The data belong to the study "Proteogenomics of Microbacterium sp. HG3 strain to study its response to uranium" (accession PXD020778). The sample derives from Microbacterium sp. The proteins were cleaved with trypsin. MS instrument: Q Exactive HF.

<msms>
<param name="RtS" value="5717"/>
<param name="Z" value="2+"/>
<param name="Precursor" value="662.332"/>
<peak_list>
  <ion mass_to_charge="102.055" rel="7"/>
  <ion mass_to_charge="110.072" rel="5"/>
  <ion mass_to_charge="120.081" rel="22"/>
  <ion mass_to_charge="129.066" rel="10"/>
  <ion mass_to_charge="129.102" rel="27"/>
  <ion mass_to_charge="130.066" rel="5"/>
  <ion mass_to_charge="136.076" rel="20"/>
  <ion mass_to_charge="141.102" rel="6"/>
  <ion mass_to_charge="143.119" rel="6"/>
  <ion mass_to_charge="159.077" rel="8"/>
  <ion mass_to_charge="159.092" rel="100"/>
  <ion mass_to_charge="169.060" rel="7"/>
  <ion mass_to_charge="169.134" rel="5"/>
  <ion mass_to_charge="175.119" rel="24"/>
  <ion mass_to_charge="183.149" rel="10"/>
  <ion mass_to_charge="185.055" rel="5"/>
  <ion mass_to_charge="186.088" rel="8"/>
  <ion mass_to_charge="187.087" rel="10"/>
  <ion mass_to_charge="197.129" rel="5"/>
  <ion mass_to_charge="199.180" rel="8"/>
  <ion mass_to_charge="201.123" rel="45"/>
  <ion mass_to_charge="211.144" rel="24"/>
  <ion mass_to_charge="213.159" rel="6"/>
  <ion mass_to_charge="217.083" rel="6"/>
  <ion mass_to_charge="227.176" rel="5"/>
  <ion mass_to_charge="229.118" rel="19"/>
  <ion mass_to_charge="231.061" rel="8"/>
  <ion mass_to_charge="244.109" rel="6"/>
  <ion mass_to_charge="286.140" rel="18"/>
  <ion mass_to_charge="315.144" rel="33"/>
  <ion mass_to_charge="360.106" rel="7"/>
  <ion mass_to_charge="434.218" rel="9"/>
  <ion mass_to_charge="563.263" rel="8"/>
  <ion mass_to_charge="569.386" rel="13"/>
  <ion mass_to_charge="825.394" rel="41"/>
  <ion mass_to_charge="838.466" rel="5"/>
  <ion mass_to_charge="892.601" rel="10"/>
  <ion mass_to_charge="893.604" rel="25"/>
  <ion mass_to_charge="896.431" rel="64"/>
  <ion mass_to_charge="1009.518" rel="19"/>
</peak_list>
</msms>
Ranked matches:
1) AGWLAYVEAMGR: confident, 99%
Chemical formula: C60H90N16O16S
Monoisotopic mass: 1322.6441 Da
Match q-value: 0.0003
Order not shown by the fragments: A1-G2, Y6-V7, A9-G11
Ion assignments: 159.09 Imm-W | 896.43 y8 | 201.12 int(VE-CO) | 825.39 y7 | 315.14 b3 | 175.12 y1 | 136.08 Imm-Y | 229.12 int(VE) | 1009.52 y9 | 129.07 b2 | 434.22 y4 | 563.26 y5 | 102.06 Imm-E | 244.11 int(GW)